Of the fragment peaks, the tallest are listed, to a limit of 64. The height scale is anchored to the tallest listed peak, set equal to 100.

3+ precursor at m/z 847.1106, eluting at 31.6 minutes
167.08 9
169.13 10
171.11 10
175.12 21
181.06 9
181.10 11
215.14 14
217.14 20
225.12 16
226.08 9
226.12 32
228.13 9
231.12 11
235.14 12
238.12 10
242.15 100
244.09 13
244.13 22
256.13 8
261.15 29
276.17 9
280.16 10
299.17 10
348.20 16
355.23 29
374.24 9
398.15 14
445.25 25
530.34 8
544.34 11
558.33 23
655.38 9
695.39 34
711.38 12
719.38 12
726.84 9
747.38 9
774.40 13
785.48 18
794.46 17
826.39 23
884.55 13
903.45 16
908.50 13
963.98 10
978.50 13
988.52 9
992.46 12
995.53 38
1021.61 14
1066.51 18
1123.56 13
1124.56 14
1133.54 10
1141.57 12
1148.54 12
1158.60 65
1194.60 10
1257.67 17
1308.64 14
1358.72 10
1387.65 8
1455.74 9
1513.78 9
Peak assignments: 261.15: y(2) +NK; 374.24: y(3) +I; 544.34: y(5) +GL; 785.48: y(7) +LQ; 884.55: y(8) +V; 1021.61: y(9) +H; 242.15: b(2) +IQ; 355.23: b(3) +I; 244.13: y(2)-NH3; 655.38: y(6)-NH3; 225.12: b(2)-NH3; 299.17: int LQG
Interpretation: IQIMIDKGM[+15.9949]DNDKHVLQGLINK (confidence 0.50) or IQIM[+15.9949]IDKGMDNDKHVLQGLINK (confidence 0.40)
Positional isomers that this scan does not fully resolve.
From protein: Aconitase (Fjoh_1951, A5FII7)
Position in protein: 656-677

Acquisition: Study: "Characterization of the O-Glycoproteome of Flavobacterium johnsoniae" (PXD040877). The sample under study is from Flavobacterium johnsoniae UW101. Experimental condition: strain: UW101; material: soluble fraction; extract: SDS-PAGE gel bands, trypsin digest. Protease used: trypsin. Spectrometer: Orbitrap Fusion Lumos.